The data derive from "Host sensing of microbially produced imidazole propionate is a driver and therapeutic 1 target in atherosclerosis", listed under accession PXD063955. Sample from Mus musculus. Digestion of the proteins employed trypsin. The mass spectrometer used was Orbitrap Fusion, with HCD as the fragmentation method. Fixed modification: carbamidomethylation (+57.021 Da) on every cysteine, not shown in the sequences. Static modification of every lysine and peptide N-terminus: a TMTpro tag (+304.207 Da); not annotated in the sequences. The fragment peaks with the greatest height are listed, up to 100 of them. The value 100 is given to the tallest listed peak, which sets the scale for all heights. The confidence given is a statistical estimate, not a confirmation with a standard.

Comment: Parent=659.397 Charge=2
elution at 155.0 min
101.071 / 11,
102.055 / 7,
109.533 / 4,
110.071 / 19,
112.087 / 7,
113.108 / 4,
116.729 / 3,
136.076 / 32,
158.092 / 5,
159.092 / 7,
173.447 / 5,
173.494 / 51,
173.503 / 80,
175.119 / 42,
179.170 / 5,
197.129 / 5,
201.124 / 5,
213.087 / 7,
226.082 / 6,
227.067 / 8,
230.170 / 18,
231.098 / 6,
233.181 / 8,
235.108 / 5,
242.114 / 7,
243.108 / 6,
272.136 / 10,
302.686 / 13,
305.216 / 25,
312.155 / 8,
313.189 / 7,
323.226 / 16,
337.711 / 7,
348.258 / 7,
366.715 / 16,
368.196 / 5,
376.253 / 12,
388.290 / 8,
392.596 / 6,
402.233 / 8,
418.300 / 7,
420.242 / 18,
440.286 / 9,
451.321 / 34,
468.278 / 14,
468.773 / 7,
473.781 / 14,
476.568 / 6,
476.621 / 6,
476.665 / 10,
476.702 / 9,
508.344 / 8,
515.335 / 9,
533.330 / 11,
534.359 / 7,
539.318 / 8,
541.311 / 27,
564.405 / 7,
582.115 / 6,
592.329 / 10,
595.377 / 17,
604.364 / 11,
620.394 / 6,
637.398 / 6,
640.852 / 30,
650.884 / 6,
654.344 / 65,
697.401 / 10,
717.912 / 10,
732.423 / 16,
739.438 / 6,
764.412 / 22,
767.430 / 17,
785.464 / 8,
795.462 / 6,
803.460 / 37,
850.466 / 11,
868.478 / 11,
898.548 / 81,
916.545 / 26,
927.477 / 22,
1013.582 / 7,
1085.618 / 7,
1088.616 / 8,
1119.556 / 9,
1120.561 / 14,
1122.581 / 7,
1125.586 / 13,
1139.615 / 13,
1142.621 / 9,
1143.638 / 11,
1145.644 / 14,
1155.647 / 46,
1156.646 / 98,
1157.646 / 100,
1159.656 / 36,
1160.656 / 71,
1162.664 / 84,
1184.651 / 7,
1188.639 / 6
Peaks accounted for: y1 +R = 175.119; y4 +LIN = 515.335; y7 +AQA = 785.464; y8 +L = 898.548; b1 +D = 420.242; b2 +L = 533.330; b3 +A = 604.364; b4 +Q = 732.423; b5 +A = 803.460; b6 +L = 916.545; y1-NH3 = 158.092; y2-NH3 = 272.136; y6-NH3 = 697.401; precursor-NH3++ = 650.884; immonium Q = 101.071; immonium R-NH3 = 112.087; tag ion = 305.216
Proposed sequence: DLAQALINR [0.99]
Modified residues: only the fixed ones
Elemental formula: C51[13C]7H101N15[15N]2O17
Theoretical neutral mass: 1316.7737 Da
Bond coverage: 7 of 8
From protein: Nucleolar protein 1 (Nop2, E9QN31)
Species: Mus musculus
Precursor neutral mass: 1316.779 Da
Residues whose order the peaks leave open: I7-N8